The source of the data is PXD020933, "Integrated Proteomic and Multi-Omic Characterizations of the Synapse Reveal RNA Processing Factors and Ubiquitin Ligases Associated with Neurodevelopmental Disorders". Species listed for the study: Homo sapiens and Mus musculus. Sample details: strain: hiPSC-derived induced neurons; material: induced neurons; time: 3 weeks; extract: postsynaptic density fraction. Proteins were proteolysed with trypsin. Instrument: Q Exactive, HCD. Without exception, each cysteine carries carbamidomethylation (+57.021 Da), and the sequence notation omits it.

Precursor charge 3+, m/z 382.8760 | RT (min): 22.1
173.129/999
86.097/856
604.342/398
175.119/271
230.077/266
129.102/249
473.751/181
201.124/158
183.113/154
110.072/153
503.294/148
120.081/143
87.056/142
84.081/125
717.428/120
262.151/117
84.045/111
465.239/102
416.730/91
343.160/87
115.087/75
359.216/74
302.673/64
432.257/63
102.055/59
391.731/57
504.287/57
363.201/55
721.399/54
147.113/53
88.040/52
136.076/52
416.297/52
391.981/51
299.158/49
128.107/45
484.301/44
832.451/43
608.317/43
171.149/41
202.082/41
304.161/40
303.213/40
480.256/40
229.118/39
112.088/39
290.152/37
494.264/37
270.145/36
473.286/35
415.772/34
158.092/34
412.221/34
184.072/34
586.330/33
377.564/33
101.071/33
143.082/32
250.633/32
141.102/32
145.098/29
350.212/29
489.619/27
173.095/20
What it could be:
1. SLNDITAKER	high, 99%
PTMs: none
Chemical formula: C47H83N15O18
Theoretical neutral mass: 1145.6041 Da
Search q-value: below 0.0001
Species: Homo sapiens
Neutral mass: 1145.606 Da
Stretches of unproven order: S1-L2
Labelled peaks: immonium E-H2O (84.045) | immonium K-NH3 (84.081) | immonium L/I (86.097) | immonium N (87.056) | immonium D (88.040) | immonium E (102.055) | immonium R-NH3 (112.088) | y1-NH3 (158.092) | a2 (173.129) | y1 (175.119) | b2-H2O (183.113) | b2 (201.124) | ND-CO internal (202.082) | DI internal (229.118) | ND internal (230.077) | y5 2+ (302.673) | y2 (304.161) | LND internal (343.160) | y6-H2O 2+ (350.212) | y6 2+ (359.216) | y7 2+ (416.730) | y3 (432.257) | y8-NH3 2+ (465.239) | y8 2+ (473.751) | y4 (503.294) | y5-H2O (586.330) | y5 (604.342) | y6 (717.428) | y7 (832.451)